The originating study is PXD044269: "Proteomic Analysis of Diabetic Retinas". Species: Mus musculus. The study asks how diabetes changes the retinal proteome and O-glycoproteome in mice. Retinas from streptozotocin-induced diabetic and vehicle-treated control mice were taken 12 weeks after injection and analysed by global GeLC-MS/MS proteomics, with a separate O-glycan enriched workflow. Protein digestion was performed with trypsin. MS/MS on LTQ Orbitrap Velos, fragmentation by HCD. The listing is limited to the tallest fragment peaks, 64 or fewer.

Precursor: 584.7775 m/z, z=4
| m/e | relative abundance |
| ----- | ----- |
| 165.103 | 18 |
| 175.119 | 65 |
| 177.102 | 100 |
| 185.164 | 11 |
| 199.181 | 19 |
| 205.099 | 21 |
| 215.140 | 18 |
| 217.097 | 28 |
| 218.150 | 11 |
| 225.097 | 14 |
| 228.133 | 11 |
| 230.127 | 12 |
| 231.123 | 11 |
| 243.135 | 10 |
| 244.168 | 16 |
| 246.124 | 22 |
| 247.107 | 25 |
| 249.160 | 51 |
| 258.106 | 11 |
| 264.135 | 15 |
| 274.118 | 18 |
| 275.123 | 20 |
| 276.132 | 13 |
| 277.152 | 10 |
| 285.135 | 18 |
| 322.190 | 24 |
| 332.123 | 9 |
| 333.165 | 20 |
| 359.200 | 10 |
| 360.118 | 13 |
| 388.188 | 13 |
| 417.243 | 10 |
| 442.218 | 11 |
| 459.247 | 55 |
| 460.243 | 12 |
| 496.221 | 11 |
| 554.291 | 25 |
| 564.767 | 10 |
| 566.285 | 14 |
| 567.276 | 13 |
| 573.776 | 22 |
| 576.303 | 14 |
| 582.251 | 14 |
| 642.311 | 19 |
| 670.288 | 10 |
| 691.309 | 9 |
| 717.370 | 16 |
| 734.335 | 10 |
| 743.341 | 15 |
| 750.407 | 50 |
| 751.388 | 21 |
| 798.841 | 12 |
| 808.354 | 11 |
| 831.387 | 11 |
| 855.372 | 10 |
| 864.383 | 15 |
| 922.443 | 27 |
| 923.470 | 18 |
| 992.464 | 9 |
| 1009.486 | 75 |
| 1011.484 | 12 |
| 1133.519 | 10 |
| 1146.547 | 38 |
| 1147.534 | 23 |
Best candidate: GFQYILESDHHSGDYKHFR
Assignment confidence: 99%
Chemical formula: C106H146N30O31 | Calculated mass: 2335.0770 Da | Bonds covered: 11 of 18 | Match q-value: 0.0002 | Taxon: Mus musculus | Stretches of unproven order: G1-F2, Q3-Y4, I5-E7, S8-D9, G13-D14, Y15-K16
Annotation: 177.102 is a2, 1009.486 is y8, 175.119 is y1, 459.247 is y3, 750.407 is y5, 1146.547 is y9, 922.443 is y7, 322.190 is y2, 573.776 is y9++, 205.099 is b2, 275.123 is int HH, 642.311 is y10++, 285.135 is int HF, 215.140 is int LE-CO, 743.341 is y12++, 225.097 is int HS, 798.841 is y13-H2O++, 230.127 is y3++, 442.218 is y3-NH3, 496.221 is b4, 734.335 is y12-H2O++, 243.135 is int LE, 564.767 is y9-H2O++, 691.309 is y11-NH3++, 992.464 is y8-NH3